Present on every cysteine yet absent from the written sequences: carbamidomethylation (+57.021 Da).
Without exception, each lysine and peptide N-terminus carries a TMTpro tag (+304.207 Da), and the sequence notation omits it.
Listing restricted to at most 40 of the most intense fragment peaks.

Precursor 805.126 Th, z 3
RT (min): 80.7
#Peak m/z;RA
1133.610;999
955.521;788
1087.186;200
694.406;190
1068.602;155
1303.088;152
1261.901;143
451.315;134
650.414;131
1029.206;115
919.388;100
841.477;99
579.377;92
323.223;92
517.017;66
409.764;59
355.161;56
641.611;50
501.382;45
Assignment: EIFFNILVPGAEEAQK
Probability correct: 99%
Elemental formula: C100[13C]14H179N21[15N]4O31 | Intensity explained: 72% | Backbone bonds with an ion: 8 of 15 | From protein: Protein OS-9 (OS9, Q13438) | Residues: 620-635 | Protein's organism: Homo sapiens | Residues the ladder does not order: E1-F3, L7-V8, P9-E13
Fragment matches:
m/z 1133.61: y8+
m/z 955.52: b5+
m/z 694.41: b3+
m/z 1068.60: b6+
m/z 451.32: y1+
m/z 650.41: y3+
m/z 841.48: b4+
m/z 579.38: y2+
m/z 355.16: internal PGAE

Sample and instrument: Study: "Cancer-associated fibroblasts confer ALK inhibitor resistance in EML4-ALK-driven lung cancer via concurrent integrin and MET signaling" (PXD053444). Sample source (organism): Homo sapiens. Sample conditions: run type: fraction series; extract: whole proteome (no phospho-enrichment); tmt channels: vehicle (DMSO) or ALK inhibitor (AL1), monoculture or coculture with fibroblasts, 4 replicates each; fraction: 23. Protein cleavage by trypsin. MS used: Q Exactive.